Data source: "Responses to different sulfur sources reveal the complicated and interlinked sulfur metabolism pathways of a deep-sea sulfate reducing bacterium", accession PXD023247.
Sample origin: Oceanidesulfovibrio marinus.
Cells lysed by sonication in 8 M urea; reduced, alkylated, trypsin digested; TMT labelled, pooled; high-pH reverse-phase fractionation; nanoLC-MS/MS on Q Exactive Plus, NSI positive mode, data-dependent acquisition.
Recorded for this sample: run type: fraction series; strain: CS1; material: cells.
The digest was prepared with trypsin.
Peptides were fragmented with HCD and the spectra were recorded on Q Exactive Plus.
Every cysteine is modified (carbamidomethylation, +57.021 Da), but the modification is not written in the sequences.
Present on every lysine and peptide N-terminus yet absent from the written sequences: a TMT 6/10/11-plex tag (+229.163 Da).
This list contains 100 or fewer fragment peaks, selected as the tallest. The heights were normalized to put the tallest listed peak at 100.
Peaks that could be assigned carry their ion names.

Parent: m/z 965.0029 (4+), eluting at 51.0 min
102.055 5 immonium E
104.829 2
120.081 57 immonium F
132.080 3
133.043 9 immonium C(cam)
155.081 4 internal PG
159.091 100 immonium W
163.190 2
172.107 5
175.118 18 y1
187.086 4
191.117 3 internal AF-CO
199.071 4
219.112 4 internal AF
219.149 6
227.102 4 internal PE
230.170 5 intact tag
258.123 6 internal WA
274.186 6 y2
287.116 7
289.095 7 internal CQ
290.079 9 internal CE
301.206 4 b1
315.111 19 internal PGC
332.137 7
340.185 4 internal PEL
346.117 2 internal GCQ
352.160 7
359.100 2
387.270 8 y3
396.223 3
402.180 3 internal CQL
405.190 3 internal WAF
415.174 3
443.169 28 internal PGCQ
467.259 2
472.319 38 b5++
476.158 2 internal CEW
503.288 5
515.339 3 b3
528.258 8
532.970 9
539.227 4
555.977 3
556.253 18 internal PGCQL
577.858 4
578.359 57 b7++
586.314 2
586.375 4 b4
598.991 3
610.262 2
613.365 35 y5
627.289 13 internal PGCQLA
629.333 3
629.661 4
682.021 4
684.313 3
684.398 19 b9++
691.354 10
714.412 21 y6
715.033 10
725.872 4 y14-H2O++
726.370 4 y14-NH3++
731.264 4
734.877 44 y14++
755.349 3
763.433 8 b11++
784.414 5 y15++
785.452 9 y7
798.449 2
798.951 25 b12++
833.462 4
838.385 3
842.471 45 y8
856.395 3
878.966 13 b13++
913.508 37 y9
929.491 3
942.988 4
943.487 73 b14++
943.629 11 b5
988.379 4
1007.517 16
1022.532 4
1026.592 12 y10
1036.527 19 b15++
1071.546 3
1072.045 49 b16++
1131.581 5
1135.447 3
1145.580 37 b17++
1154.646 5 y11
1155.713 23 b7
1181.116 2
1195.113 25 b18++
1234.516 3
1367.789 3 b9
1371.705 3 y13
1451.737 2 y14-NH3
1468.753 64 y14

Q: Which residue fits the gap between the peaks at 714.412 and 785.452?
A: Observed difference: 71.040. Matching residue: alanine (A). Residue mass: 71.037.

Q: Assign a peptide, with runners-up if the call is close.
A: ATLAKPDPDTGACEWAFVPGCQLAGATPELVR (confidence 0.99)

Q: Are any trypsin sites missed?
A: No missed sites.